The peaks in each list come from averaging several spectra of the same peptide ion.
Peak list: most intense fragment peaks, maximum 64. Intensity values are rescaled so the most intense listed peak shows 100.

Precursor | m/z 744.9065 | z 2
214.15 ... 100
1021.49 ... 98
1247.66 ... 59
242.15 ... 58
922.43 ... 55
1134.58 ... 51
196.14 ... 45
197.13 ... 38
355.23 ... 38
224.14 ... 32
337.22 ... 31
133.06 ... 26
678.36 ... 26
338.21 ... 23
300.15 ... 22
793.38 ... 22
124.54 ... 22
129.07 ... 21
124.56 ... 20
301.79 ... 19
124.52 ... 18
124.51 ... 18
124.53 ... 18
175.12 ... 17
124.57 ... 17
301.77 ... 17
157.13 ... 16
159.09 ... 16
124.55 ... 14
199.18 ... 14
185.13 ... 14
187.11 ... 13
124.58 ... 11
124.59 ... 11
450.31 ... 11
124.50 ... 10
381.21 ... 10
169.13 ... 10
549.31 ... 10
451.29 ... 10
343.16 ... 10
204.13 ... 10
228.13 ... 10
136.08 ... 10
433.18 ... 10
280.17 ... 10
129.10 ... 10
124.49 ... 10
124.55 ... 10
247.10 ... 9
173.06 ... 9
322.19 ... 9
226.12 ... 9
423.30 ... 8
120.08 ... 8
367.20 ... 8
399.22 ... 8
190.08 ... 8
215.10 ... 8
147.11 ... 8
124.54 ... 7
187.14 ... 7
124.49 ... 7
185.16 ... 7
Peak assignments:
  175.12 y_1
  322.19 y_2
  549.31 y_4
  678.36 y_5
  793.38 y_6
  922.43 y_7
  1021.49 y_8
  1134.58 y_9
  1247.66 y_10
  242.15 b_2
  355.23 b_3
  224.14 b_2-H2O
  337.22 b_3-H2O
  338.21 b_3-NH3
  450.31 b_4-H2O
  451.29 b_4-NH3
  214.15 a_2
  228.13 int. QV
  120.08 imm. F
Sequence: QILIVEDEQVFR (prob. 0.99)
Modifications: none
Formula: C67H109N17O21
Calculated mass: 1487.7984 Da
Backbone bonds with an ion: 9 of 11
Residues whose order the peaks leave open: Q1-I2, Q9-V10

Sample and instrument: Origin (species): Escherichia coli. Fragmentation | HCD.